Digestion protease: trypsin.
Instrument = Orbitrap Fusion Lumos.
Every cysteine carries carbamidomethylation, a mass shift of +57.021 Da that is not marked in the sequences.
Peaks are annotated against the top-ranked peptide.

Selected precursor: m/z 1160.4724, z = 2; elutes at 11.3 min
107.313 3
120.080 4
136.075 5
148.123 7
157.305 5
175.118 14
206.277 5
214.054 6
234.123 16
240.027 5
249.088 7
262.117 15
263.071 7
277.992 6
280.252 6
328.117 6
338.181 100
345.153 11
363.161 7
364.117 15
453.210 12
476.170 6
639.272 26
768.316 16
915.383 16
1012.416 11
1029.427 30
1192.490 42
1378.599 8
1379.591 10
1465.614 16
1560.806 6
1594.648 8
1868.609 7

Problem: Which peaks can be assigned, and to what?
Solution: y1 175.12, y2 338.18, y3 453.21, y5 639.27, y6 768.32, y7 915.38, y8 1029.43, y9 1192.49, y11 1378.60, y12 1465.61, y13 1594.65, b2 262.12, b3 363.16, b3-H2O 345.15, a2 234.12, internal TM(+15.99) 249.09, internal M(+15.99)D 263.07, internal TM(+15.99)D 364.12, imm F 120.08, imm Y 136.08, y11 13C 1379.59

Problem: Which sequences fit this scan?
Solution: NFTM(+15.99)DTESSVYNFEGEDYR
Match probability: 0.99
Other candidates: none

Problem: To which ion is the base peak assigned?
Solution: m/z 338.181 represents y2, namely the last 2 residues (YR), charge 1+.

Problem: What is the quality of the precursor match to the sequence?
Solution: The error is +1.2 ppm, given a calculated m/z of 1160.4710.

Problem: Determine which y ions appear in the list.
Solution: y1, y2, y3, y5, y6, y7, y8, y9, y11, y12 and y13.

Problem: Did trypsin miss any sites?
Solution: No missed sites.